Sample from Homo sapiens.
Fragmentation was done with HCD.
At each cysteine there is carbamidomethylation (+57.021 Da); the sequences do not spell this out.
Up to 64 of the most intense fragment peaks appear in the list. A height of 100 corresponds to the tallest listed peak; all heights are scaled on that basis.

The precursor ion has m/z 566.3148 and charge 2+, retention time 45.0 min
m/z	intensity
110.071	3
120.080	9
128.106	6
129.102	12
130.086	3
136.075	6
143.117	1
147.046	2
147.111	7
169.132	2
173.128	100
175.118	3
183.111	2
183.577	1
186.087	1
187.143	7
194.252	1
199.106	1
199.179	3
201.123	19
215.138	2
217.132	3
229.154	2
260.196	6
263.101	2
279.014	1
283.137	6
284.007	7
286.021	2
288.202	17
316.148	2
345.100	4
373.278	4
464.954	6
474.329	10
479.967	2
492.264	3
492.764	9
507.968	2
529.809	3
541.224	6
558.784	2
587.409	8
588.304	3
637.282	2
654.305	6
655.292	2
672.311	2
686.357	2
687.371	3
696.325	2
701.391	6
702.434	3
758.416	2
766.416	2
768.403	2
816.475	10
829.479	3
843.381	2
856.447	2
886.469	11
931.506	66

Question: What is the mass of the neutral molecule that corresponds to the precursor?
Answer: It comes to 1130.615 Da, via (m/z − 1.00728) × 2.

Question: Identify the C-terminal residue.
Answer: Lysine [K].

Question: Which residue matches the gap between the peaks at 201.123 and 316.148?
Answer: A residue mass of 115.027, that of asparagine (N) with deamidation, matches the observed gap of 115.025.

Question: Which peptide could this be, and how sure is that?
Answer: TVN[Deamidated]NDITLLK (99%)

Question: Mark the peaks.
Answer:
129.10 y1-H2O
130.09 y1-NH3
147.11 y1
173.13 a2
183.11 b2-H2O
187.14 int. IT-CO
201.12 b2
215.14 int. IT
260.20 y2
316.15 b3
345.10 int. N[Deamidated]ND
373.28 y3
474.33 y4
587.41 y5
702.43 y6
816.48 y7
931.51 y8

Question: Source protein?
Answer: Chymotrypsinogen B2 (CTRB2, Q6GPI1), residues 116 to 125 (shared; other genes: 1).

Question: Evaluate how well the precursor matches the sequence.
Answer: Since the calculated m/z is 566.3164, the error works out to -2.9 ppm.

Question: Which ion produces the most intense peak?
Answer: mz=173.128; ion=a2; description=the first 2 residues (TV), charge 1+, minus CO